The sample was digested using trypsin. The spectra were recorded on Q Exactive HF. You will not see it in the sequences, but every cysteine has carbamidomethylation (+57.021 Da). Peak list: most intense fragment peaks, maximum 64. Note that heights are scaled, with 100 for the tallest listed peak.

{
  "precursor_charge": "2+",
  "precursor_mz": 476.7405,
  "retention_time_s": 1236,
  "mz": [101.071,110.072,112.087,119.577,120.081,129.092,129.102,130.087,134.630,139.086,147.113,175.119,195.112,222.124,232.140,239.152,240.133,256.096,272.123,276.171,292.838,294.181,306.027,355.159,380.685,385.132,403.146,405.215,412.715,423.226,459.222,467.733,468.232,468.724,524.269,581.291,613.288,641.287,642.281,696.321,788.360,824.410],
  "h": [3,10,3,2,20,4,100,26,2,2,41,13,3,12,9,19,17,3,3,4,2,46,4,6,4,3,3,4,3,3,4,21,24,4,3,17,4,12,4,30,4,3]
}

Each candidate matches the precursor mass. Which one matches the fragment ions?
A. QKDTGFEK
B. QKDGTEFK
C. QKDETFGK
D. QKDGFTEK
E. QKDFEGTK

B, peptide QKDGTEFK.

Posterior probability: 0.99
Peak labels:
y(1)-18: 129.102
y(2): 294.181
y(1): 147.113
y(6): 696.321
y(1)-17: 130.087
precursor-17^2+: 468.232
precursor-18^2+: 467.733
immonium F: 120.081
b(2)-18: 239.152
b(2)-17: 240.133
y(5): 581.291
b(6)-18: 641.287
b(3)-17: 355.159
b(7)-18: 788.360
b(6)-17: 642.281
y(2)-18: 276.171
y(3)-18: 405.215
internal DGTE: 403.146
y(7): 824.410
a(1): 101.071
y(3): 423.226
y(4): 524.269
y(7)^2+: 412.715